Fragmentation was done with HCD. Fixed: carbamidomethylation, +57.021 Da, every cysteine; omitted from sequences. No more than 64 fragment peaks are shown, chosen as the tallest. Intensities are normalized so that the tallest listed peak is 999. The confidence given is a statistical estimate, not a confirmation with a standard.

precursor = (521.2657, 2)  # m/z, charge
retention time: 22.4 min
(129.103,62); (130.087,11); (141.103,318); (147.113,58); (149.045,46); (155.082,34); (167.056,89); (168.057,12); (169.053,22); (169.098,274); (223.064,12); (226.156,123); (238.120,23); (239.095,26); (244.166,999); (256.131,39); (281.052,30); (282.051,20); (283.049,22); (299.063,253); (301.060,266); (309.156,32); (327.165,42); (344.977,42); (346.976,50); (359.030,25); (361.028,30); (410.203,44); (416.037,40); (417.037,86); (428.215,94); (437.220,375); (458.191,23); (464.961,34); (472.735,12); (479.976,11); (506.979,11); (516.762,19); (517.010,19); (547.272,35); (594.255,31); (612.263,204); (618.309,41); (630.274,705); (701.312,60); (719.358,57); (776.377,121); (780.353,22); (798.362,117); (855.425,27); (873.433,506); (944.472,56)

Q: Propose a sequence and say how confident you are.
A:
#1 PAPGTATSDPK - near certain

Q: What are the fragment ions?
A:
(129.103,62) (y1-H2O); (130.087,11) (y1-NH3); (141.103,318) (a2); (147.113,58) (y1); (149.045,46) (?); (155.082,34) (internal PG); (167.056,89) (?); (168.057,12) (?); (169.053,22) (?); (169.098,274) (b2); (223.064,12) (?); (226.156,123) (y2-H2O); (238.120,23) (internal PGT-H2O); (239.095,26) (?); (244.166,999) (y2); (256.131,39) (internal PGT); (281.052,30) (?); (282.051,20) (?); (283.049,22) (?); (299.063,253) (?); (301.060,266) (?); (309.156,32) (?); (327.165,42) (internal APGT); (344.977,42) (?); (346.976,50) (?); (359.030,25) (?); (361.028,30) (?); (410.203,44) (?); (416.037,40) (?); (417.037,86) (?); (428.215,94) (y4-H2O); (437.220,375) (y9++); (458.191,23) (?); (464.961,34) (?); (472.735,12) (y10++); (479.976,11) (?); (506.979,11) (?); (516.762,19) (?); (517.010,19) (?); (547.272,35) (y5); (594.255,31) (?); (612.263,204) (?); (618.309,41) (y6); (630.274,705) (?); (701.312,60) (?); (719.358,57) (y7); (776.377,121) (y8); (780.353,22) (b9-H2O); (798.362,117) (b9); (855.425,27) (y9-H2O); (873.433,506) (y9); (944.472,56) (y10)

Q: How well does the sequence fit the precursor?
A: The theoretical m/z is 521.2642, which gives an error of +2.9 ppm.

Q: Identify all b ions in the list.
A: b2 and b9.

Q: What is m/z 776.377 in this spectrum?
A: The signal at m/z 776.377 corresponds to y8, namely the last 8 residues (GTATSDPK), charge 1+.